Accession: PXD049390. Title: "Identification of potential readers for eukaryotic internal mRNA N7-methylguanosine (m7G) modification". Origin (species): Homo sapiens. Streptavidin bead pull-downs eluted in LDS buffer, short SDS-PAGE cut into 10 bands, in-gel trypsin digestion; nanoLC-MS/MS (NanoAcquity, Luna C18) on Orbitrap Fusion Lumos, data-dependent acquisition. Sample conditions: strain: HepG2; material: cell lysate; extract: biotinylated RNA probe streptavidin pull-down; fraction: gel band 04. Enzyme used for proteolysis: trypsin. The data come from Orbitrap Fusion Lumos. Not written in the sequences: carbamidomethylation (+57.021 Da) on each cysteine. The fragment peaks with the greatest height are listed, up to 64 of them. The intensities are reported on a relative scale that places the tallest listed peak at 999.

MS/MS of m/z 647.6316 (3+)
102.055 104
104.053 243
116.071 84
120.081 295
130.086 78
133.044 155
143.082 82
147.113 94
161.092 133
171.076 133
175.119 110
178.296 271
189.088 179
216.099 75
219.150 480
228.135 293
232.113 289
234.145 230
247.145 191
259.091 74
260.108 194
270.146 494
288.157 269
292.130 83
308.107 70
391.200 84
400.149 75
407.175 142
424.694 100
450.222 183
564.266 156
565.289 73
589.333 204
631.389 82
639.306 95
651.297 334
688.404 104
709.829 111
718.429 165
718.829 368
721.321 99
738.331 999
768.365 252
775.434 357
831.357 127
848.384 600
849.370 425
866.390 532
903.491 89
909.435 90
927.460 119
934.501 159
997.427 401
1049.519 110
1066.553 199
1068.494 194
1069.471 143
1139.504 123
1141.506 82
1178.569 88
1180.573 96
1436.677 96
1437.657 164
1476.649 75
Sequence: STVLTNGEAAMQSSNSESK, 99%
Precursor error: -3.3 ppm
Intensity explained: 51%
Cleavages seen: 11 of 18
Observed mass: 1939.873 Da
Peak assignments: 738.331 (y7), 848.384 (y8-18), 866.390 (y8), 270.146 (b3-18), 849.370 (y8-17), 997.427 (y9), 651.297 (y6), 232.113 (int. MQ-28), 288.157 (b3), 104.053 (M immonium), 234.145 (y2), 260.108 (int. MQ), 450.222 (y4), 189.088 (b2), 564.266 (y5), 171.076 (b2-18), 161.092 (a2), 1139.504 (y11), 102.055 (E immonium), 424.694 (y8-18^2), 147.113 (y1), 143.082 (int. AA), 130.086 (y1-17), 216.099 (int. TN)